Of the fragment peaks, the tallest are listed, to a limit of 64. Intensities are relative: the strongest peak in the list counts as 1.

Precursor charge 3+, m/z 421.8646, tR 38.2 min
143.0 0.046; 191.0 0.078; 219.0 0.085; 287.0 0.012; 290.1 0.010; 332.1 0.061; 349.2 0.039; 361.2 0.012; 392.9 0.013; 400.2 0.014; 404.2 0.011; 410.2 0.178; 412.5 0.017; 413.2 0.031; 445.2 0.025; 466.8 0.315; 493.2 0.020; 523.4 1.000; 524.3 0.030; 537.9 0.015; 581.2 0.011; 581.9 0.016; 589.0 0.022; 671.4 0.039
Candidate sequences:
1. SMILGYGHDDR - 99%
Modified residues: none | Molecular formula: C53H82N16O18S | Theoretical neutral mass: 1262.5714 Da | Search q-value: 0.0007 | Residues whose order the peaks leave open: G5-R11
Annotation: {"191.0": "a2", "219.0": "b2", "332.1": "b3", "349.2": "y9 3+", "410.2": "y7 2+", "445.2": "b4", "466.8": "y8 2+", "523.4": "y9 2+", "589.0": "y10 2+"}

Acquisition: For digestion, trypsin was used. Note that fragmentation was by CID. Fragment tolerance: 0.5 m/z.